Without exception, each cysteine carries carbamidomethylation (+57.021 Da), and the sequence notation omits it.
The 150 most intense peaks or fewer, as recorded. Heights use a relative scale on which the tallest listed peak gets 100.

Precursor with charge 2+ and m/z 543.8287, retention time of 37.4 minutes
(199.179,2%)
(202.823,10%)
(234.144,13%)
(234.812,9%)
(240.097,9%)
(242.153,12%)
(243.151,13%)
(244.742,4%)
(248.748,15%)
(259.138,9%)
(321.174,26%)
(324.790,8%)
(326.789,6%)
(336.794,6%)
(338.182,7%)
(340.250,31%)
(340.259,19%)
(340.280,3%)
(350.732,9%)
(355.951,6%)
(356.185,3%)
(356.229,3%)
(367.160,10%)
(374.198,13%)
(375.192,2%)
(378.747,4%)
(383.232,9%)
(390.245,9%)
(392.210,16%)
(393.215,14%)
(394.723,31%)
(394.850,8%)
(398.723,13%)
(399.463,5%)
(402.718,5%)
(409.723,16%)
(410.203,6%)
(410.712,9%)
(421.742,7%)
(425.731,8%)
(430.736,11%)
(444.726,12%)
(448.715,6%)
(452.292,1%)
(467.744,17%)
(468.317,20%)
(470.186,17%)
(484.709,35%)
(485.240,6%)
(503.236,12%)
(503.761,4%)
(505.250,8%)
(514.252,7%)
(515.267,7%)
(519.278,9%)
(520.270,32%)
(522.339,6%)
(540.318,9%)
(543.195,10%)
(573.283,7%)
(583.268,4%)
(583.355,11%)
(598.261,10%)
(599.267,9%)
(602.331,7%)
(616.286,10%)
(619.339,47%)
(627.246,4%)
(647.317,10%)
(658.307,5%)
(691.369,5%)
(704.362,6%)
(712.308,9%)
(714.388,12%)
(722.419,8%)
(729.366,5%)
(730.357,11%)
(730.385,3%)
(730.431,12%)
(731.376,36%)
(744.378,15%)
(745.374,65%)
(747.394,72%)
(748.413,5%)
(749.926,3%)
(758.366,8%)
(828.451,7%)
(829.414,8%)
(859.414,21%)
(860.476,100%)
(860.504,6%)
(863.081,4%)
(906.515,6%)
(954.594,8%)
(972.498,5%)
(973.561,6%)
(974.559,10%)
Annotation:
- 234.144: y2 +SK
- 321.174: y3 +S
- 392.210: y4 +A
- 520.270: y5 +Q
- 619.339: y6 +V
- 747.394: y7 +Q
- 374.198: y7^2+
- 860.476: y8 +L
- 430.736: y8^2+
- 973.561: y9 +L
- 340.259: b3 +LLL
- 468.317: b4 +Q
- 503.236: y5-NH3
- 730.357: y7-NH3
- 421.742: y8-H2O^2+
- 199.179: a2
Ranking:
1. LLLQVQASSK (0.99)
Precursor mass error: -1.5 ppm; Matched intensity: 33%; Cleavages seen: 8 of 9; From protein: ADP/ATP translocase 4 (SLC25A31, Q2YDD9); Residues: 50-59; Organism: Bos taurus; Observed mass: 1085.643 Da; Stretches of unproven order: S9-K10

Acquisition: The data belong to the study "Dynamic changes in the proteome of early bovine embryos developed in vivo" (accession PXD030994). Source organism: Bos taurus. Protein cleavage by trypsin. Instrument = timsTOF Pro.